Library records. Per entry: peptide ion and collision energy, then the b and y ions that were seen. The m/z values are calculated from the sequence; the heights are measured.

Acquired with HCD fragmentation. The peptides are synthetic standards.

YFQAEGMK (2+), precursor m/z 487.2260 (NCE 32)
147.113 = 34 y1
278.153 = 7 y2
311.139 = 21 b2
335.175 = 38 y3
405.694 = 5 y7²⁺
439.198 = 5 b3
464.217 = 24 y4
535.254 = 64 y5
663.313 = 100 y6
696.299 = 6 b6
810.381 = 71 y7
827.339 = 4 b7

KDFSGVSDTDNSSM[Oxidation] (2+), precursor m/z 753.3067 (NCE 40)
166.053 = 100 y1
244.129 = 19 b2
253.085 = 40 y2
340.117 = 6 y3
391.198 = 11 b3
478.230 = 7 b4
535.251 = 6 b5
634.320 = 13 b6
721.352 = 3 b7
836.378 = 8 b8
937.426 = 3 b9
1052.453 = 4 b10
1166.496 = 2 b11

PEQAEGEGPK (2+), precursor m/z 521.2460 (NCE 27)
147.113 = 12 y1
227.103 = 91 b2
244.129 = 7 y5²⁺
244.166 = 8 y2
301.187 = 22 y3
355.161 = 35 b3
408.198 = 8 y8²⁺
426.198 = 11 b4
430.230 = 4 y4
472.720 = 5 y9²⁺
487.251 = 31 y5
555.241 = 7 b5
616.294 = 38 y6
687.331 = 59 y7
741.305 = 5 b7
815.389 = 100 y8
944.432 = 56 y9

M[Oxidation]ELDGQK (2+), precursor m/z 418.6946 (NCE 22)
147.113 = 29 y1
277.085 = 44 b2
332.193 = 35 y3
390.169 = 18 b3
447.220 = 55 y4
505.196 = 17 b4
560.304 = 100 y5
689.346 = 34 y6

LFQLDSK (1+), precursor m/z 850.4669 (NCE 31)
234.145 = 23 y2
349.172 = 27 y3
389.218 = 100 b3
462.256 = 62 y4
502.302 = 18 b4
590.314 = 29 y5
617.329 = 61 b5
737.383 = 16 y6

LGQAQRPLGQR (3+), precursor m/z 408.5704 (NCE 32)
171.113 = 6 b2
175.119 = 15 y1
285.672 = 1 y5²⁺
299.171 = 2 b3
303.178 = 1 y2
360.199 = 4 y3
363.722 = 3 y6²⁺
427.751 = 5 y7²⁺
463.270 = 25 y8²⁺
527.299 = 26 y9²⁺
555.810 = 100 y10²⁺
570.336 = 8 y5

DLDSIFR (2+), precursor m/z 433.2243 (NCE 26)
175.119 = 5 y1
229.118 = 21 b2
322.187 = 8 y2
344.145 = 4 b3
431.177 = 2 b4
435.271 = 7 y3
522.303 = 31 y4
637.330 = 100 y5

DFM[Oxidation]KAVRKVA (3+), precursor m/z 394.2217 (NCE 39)
189.123 = 7 y2
263.103 = 10 b2
286.698 = 2 y5²⁺
317.218 = 5 y3
322.216 = 9 y6²⁺
386.264 = 18 y7²⁺
410.138 = 3 b3
459.781 = 9 y8²⁺
473.319 = 15 y4
572.388 = 56 y5
643.425 = 100 y6
771.520 = 22 y7

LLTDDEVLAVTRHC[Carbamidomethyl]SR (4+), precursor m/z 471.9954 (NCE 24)
227.175 = 15 b2
329.503 = 2 y8³⁺
367.198 = 11 y9³⁺
400.221 = 2 y10³⁺
408.698 = 12 y6²⁺
443.235 = 2 y11³⁺
458.233 = 40 y7²⁺
481.577 = 2 y12³⁺
493.751 = 84 y8²⁺
519.919 = 2 y13³⁺
550.293 = 100 y9²⁺
553.602 = 36 y14³⁺
558.277 = 3 b5
591.297 = 3 y15³⁺
599.827 = 23 y10²⁺
664.349 = 11 y11²⁺
687.320 = 15 b6
721.862 = 32 y12²⁺
779.376 = 20 y13²⁺
786.388 = 11 b7
829.899 = 9 y14²⁺

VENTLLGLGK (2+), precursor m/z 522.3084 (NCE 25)
147.113 = 3 y1
204.134 = 11 y2
229.118 = 63 b2
317.218 = 2 y3
343.161 = 7 b3
374.240 = 17 y4
408.253 = 3 y8²⁺
444.209 = 6 b4
472.774 = 4 y9²⁺
487.324 = 15 y5
557.293 = 2 b5
600.408 = 21 y6
701.456 = 14 y7
815.499 = 100 y8
840.483 = 2 b8
897.504 = 1 b9
944.541 = 17 y9

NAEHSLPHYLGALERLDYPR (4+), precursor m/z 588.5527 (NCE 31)
175.119 = 7 y1
186.087 = 18 b2
272.172 = 3 y2
315.130 = 11 b3
410.227 = 7 y6²⁺
435.235 = 50 y3
443.712 = 39 b8²⁺
452.189 = 6 b4
474.749 = 1 y7²⁺
525.244 = 13 b9²⁺
531.291 = 2 y8²⁺
534.951 = 9 y13³⁺
539.221 = 4 b5
550.262 = 3 y4
566.809 = 4 y9²⁺
567.302 = 30 y14³⁺
581.786 = 4 b10²⁺
595.320 = 76 y10²⁺
604.997 = 5 y15³⁺
634.007 = 14 y16³⁺
639.659 = 4 b17³⁺
645.815 = 3 b12²⁺
651.862 = 100 y11²⁺
663.346 = 5 y5
679.694 = 31 y17³⁺
722.708 = 12 y18³⁺
726.364 = 4 b19³⁺
733.394 = 98 y12²⁺
746.387 = 5 y19³⁺
749.358 = 9 b7
801.923 = 18 y13²⁺
850.449 = 55 y14²⁺
886.417 = 4 b8
906.991 = 12 y15²⁺
950.507 = 14 y16²⁺

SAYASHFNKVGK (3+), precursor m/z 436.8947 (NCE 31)
147.113 = 69 y1
159.076 = 51 b2
204.134 = 30 y2
303.203 = 8 y3
415.238 = 26 y7²⁺
458.754 = 45 y8²⁺
494.272 = 54 y9²⁺
553.275 = 9 b10²⁺
575.804 = 100 y10²⁺
611.322 = 27 y11²⁺
692.409 = 24 y6

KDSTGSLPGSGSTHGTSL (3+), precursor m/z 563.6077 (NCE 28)
110.071 = 1 imm(H)
132.102 = 4 y1
219.134 = 8 y2
244.129 = 2 b2
288.635 = 1 b6²⁺
320.182 = 1 y3
345.177 = 1 b7²⁺
351.674 = 1 y7²⁺
377.203 = 1 y4
380.185 = 1 y8²⁺
393.703 = 2 b8²⁺
422.214 = 1 b9²⁺
423.701 = 2 y9²⁺
432.209 = 1 b4
465.730 = 1 b10²⁺
489.230 = 1 b5
494.241 = 1 b11²⁺
500.738 = 100 y11²⁺
514.262 = 3 y5
557.280 = 2 y12²⁺
576.262 = 19 b6
615.310 = 2 y6
656.810 = 1 b14²⁺
685.321 = 1 b15²⁺
689.346 = 54 b7
702.342 = 3 y7
723.347 = 1 y16²⁺
735.845 = 5 b16²⁺
759.363 = 8 y8
779.361 = 3 b17²⁺
843.421 = 3 b9
846.395 = 6 y9
903.417 = 13 y10
930.453 = 1 b10
1000.469 = 13 y11